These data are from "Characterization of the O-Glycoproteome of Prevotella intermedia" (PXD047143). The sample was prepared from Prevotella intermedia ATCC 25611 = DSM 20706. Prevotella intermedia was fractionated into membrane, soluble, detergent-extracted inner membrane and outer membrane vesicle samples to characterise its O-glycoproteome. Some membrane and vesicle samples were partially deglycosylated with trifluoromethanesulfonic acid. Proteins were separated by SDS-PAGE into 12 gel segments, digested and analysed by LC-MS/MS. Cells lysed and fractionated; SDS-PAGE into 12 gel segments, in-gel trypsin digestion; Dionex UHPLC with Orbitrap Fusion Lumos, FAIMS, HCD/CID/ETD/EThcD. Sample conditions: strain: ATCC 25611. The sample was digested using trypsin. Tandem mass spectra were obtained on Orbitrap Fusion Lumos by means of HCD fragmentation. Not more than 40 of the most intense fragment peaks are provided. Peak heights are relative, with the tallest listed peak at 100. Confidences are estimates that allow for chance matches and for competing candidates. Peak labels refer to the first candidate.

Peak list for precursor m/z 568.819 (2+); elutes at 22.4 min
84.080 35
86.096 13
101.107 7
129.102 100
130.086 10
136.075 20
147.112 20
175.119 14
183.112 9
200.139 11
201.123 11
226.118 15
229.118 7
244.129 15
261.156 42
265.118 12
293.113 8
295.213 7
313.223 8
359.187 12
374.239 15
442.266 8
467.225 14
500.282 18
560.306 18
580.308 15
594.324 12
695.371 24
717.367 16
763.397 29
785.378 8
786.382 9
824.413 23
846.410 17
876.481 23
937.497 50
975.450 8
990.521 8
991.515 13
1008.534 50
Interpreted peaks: 147.112 (y1 +K) | 261.156 (y2 +N) | 374.239 (y3 +I) | 594.324 (y5 +GY) | 695.371 (y6 +T) | 824.413 (y7 +E) | 937.497 (y8 +L) | 1008.534 (y9 +A) | 200.139 (b2 +KA) | 313.223 (b3 +L) | 442.266 (b4 +E) | 763.397 (b7 +TGY) | 876.481 (b8 +I) | 990.521 (b9 +N) | 129.102 (y1-H2O) | 130.086 (y1-NH3) | 244.129 (y2-NH3) | 991.515 (y9-NH3) | 183.112 (b2-NH3) | 295.213 (b3-H2O) | 101.107 (a1) | 560.306 (parent-NH3(2+)) | 84.080 (imm(K-NH3)) | 86.096 (imm(L/I)) | 136.075 (imm(Y))
Peptide candidates:
1. KALETGYINK | high
Modifications: none | Elemental formula: C51H85N13O16 | Calculated mass: 1135.6237 Da | Explained intensity: 76% | Source protein: Orotate phosphoribosyltransferase (pyrE, A0A2G9IHA2) | Protein positions: 183-192 | Taxon: Prevotella intermedia | Neutral mass: 1135.623 Da | Cleavage: one end was not made by the enzyme | Residues the ladder does not order: G6-Y7